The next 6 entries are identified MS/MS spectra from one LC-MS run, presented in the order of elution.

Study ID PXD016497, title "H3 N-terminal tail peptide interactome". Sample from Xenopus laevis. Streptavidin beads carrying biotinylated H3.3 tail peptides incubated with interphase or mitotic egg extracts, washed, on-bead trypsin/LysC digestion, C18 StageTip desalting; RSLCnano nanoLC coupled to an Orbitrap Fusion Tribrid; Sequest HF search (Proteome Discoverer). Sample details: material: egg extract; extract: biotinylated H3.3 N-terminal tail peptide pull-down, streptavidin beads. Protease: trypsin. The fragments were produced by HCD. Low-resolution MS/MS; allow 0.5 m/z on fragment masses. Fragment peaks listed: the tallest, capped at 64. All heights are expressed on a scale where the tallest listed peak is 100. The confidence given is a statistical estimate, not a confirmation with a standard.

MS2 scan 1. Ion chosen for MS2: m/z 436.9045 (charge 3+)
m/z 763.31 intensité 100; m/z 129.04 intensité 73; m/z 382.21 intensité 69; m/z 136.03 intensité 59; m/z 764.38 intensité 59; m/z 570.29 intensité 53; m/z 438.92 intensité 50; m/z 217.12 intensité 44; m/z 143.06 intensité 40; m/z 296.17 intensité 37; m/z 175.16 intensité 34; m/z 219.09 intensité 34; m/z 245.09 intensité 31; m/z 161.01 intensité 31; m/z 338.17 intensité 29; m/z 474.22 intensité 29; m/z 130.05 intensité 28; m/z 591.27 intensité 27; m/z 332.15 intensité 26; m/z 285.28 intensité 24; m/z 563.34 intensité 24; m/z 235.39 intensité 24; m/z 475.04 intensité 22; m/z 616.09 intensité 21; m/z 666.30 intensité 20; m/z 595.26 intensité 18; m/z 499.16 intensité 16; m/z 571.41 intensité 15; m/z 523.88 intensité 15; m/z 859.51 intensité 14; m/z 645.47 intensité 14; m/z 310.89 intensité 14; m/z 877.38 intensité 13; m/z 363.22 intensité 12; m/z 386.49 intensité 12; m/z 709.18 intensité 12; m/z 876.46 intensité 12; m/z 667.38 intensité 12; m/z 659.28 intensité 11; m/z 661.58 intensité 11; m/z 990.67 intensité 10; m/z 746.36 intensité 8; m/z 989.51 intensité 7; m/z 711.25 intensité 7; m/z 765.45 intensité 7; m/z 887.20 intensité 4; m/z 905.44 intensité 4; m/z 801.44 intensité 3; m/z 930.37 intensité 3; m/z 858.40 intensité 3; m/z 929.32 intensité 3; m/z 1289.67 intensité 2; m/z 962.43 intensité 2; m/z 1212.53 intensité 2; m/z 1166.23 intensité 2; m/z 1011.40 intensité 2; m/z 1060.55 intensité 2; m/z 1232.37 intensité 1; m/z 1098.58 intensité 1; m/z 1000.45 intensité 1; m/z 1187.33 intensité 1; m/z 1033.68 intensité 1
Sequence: TSMLLPAKEYR (high)
Theoretical neutral mass: 1307.6908 Da; Residues whose order the peaks leave open: T1-M3, K8-E9
Peak identities: 136.03 immonium Y, 161.01 a2, 175.16 y1, 338.17 y2, 382.21 y6 2+, 438.92 y7 2+, 595.26 y4, 666.30 y5, 746.36 y6-NH3, 763.31 y6, 764.38 y6 13C, 858.40 y7-H2O, 859.51 y7-NH3, 876.46 y7, 989.51 y8

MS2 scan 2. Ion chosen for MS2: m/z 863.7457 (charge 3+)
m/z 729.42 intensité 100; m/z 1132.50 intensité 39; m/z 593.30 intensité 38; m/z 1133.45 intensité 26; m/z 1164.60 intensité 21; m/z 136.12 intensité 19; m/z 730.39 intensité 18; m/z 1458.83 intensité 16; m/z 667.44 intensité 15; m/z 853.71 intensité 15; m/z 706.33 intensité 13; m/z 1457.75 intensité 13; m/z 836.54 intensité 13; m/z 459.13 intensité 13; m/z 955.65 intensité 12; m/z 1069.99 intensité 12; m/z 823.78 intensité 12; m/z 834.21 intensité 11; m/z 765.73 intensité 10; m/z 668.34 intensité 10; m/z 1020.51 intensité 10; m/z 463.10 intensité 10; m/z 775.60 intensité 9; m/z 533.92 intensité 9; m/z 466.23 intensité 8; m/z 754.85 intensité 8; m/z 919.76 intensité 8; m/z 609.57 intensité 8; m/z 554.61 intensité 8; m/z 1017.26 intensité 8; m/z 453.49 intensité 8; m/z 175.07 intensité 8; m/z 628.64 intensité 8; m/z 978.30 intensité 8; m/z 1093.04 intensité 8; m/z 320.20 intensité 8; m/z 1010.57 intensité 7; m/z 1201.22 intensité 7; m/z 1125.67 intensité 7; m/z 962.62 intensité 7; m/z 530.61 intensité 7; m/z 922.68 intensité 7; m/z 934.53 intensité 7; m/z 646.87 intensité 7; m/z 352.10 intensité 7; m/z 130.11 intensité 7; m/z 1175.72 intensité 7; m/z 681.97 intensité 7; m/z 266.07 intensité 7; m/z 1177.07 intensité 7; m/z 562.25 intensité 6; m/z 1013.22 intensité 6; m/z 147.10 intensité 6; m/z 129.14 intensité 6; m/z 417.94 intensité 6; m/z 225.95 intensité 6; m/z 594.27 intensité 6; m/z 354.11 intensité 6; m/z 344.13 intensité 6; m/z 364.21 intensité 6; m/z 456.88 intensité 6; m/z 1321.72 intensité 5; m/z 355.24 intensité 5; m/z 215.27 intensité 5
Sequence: SSYQSIDHVDPPADQDKLPSRAY (fairly high)
Theoretical neutral mass: 2588.2143 Da; Residues whose order the peaks leave open: Y3-Q4, S5-I6, D7-H8, V9-D10, P11-D16, P19-Y23
Peak identities: 136.12 immonium Y, 147.10 a2, 175.07 b2, 320.20 b3-H2O, 417.94 y7 2+, 466.23 b4, 593.30 y5, 594.27 y5 13C, 706.33 y6, 729.42 y13 2+, 836.54 y15 2+, 962.62 y17 2+, 1132.50 b10, 1133.45 b10 13C, 1457.75 y13

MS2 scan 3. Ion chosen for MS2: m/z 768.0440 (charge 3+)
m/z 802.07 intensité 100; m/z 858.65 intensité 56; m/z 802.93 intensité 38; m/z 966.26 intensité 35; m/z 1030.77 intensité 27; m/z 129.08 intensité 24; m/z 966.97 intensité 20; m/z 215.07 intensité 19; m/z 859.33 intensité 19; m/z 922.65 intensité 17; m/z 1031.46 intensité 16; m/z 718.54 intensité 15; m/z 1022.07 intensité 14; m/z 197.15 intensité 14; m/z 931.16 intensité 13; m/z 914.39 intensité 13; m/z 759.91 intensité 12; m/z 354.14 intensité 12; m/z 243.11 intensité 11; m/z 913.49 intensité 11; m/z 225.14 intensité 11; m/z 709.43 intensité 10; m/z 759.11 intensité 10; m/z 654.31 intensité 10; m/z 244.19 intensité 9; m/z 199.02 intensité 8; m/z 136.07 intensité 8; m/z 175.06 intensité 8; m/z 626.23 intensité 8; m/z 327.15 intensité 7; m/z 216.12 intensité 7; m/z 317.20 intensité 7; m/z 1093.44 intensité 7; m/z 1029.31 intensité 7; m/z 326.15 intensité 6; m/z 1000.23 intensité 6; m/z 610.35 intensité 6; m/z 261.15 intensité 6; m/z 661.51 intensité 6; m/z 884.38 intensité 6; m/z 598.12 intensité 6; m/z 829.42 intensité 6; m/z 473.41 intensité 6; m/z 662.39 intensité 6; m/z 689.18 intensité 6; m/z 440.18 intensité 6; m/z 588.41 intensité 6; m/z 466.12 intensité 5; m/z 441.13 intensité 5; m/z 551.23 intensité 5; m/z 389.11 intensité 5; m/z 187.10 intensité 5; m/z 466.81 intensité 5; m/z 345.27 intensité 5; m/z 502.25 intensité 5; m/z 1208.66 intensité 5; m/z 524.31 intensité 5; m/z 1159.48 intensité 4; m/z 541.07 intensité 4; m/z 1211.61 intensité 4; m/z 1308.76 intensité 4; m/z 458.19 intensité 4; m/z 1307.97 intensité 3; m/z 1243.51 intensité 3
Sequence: ELESQIGELQEDLESERAAR (high)
Theoretical neutral mass: 2301.1084 Da; Residues whose order the peaks leave open: E1-L2, G7-Q10, E11-E14, S15-E16
Peak identities: 175.06 y1, 215.07 a2, 225.14 b2-H2O, 243.11 b2, 317.20 y3, 345.27 y6 2+, 354.14 b3-H2O, 473.41 y4, 588.41 y10 2+, 689.18 y6, 802.07 y14 2+, 858.65 y15 2+, 913.49 y8-H2O or y16-H2O 2+, 914.39 y8-NH3, 922.65 y16 2+, 966.26 y17 2+, 1030.77 y18 2+

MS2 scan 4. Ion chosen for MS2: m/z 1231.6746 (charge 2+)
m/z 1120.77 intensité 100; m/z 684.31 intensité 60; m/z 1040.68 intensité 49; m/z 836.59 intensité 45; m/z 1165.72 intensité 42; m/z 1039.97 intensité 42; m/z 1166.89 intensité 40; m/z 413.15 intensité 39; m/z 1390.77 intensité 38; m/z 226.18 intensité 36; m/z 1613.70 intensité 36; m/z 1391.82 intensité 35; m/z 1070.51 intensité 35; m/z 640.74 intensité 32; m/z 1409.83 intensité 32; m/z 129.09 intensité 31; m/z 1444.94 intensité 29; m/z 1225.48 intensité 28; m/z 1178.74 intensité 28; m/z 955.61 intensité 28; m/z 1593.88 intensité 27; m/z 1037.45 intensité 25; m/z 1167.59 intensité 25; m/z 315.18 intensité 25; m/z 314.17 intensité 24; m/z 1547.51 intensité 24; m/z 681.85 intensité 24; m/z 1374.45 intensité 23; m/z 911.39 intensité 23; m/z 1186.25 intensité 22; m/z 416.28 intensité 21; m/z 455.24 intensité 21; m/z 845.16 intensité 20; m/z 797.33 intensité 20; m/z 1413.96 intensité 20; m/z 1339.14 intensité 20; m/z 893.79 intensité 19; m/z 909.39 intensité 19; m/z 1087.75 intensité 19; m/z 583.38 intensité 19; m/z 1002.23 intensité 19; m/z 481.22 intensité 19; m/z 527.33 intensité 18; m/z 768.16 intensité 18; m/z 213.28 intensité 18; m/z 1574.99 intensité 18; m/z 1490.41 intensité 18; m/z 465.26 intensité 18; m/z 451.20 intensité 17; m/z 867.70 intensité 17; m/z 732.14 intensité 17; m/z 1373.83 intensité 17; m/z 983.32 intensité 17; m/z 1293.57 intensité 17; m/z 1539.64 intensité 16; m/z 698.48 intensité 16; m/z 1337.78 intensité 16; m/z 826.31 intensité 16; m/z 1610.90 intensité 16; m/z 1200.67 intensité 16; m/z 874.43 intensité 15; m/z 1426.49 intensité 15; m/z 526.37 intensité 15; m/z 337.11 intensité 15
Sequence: EAIVILCKPEAELNAAIPSANPAK (fairly high)
Theoretical neutral mass: 2461.3250 Da; Residues whose order the peaks leave open: E1-I3, L6-A11, E12-L13, N14-I17, P18-N21, P22-K24
Peak identities: 129.09 y1-H2O, 314.17 b3, 315.18 y3, 413.15 b4, 526.37 b5, 684.31 y7, 797.33 y8 or y16 2+, 1167.59 b11, 1409.83 b13

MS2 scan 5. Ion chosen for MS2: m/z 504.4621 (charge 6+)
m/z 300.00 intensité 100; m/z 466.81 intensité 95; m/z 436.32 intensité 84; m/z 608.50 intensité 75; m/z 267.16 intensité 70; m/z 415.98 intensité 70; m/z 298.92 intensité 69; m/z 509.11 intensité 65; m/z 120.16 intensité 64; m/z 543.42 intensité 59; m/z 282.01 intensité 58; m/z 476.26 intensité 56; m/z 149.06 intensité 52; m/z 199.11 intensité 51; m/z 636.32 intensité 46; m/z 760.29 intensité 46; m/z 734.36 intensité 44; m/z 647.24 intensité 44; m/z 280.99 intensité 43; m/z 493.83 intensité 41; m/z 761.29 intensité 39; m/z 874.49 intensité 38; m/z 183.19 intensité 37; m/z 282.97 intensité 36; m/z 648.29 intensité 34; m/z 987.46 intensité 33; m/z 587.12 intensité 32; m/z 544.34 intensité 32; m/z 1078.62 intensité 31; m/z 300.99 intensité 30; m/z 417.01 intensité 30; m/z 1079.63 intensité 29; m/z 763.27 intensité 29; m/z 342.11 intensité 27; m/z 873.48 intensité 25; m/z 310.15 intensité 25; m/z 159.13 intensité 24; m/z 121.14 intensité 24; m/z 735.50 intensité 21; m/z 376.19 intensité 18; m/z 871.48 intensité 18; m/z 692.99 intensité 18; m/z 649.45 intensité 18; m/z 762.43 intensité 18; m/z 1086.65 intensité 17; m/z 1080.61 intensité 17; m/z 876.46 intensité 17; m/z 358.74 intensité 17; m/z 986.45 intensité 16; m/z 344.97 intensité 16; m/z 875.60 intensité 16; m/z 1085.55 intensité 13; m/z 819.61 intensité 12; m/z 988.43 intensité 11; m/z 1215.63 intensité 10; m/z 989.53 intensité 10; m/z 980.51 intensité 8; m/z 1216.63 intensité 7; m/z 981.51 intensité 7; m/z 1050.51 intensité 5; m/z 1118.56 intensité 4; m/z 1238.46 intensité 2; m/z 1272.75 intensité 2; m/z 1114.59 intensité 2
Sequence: PELAVDRVVVHPLVLLSVVDHFNRIGK (fairly high)
Theoretical neutral mass: 3020.7287 Da; Residues whose order the peaks leave open: P1-V10, P12-L13, S17-V18, N23-R24, I25-K27
Peak identities: 120.16 immonium F, 159.13 y3 2+, 199.11 a2, 436.32 y7 2+, 476.26 b13 3+, 493.83 y8 2+, 509.11 b14 3+, 543.42 y9 2+, 587.12 y5, 608.50 b11 2+, 636.32 y11 2+, 692.99 y12 2+, 734.36 y6, 735.50 y6 13C, 763.27 b14 2+ or b7-H2O, 819.61 b15 2+, 871.48 y7, 876.46 b16 2+, 986.45 y8, 1050.51 a10, 1078.62 b10, 1085.55 y9, 1215.63 b11, 1216.63 b11 13C

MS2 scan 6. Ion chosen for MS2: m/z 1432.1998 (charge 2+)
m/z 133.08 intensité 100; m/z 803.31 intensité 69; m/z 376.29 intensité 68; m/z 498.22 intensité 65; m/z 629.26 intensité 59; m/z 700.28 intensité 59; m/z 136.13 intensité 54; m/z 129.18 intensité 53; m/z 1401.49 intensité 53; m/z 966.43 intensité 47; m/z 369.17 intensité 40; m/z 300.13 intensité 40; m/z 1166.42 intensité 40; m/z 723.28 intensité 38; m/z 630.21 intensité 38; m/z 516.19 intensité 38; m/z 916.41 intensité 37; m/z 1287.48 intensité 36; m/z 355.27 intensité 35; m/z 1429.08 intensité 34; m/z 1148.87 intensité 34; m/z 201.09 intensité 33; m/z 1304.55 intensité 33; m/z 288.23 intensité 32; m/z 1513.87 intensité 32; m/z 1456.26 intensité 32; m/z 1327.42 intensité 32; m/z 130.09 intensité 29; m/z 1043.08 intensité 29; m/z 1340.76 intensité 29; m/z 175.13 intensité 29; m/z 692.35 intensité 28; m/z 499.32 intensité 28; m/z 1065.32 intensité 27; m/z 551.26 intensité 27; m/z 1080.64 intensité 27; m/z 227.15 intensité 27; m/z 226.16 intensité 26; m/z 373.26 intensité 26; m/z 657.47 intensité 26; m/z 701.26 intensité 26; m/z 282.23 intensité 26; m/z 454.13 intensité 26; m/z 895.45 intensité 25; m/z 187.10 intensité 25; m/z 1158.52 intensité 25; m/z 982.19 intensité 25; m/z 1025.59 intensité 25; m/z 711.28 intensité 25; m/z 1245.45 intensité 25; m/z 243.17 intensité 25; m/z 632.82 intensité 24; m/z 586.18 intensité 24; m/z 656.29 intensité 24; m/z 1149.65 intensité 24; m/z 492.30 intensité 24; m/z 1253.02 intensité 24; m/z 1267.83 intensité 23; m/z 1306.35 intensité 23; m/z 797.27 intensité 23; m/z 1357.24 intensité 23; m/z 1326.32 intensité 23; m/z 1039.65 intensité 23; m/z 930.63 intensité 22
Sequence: (+42.01)-ASVSELACIYSALILHDDEVSITEDK (fairly high)
Theoretical neutral mass: 2862.3845 Da; Residues whose order the peaks leave open: A1-S2, S4-E5, Y10-S11, A12-L13, H16-V20, S21-I22, T23-K26
Peak identities: 136.13 immonium Y, 201.09 b2, 282.23 b3-H2O, 300.13 b3, 369.17 b4-H2O, 492.30 y4, 498.22 b5-H2O, 499.32 b5-H2O 13C, 516.19 b5, 629.26 b6, 692.35 y6, 700.28 b7, 701.26 b7 13C, 803.31 b8, 916.41 b9, 1166.42 b11, 1287.48 y11, 1513.87 y13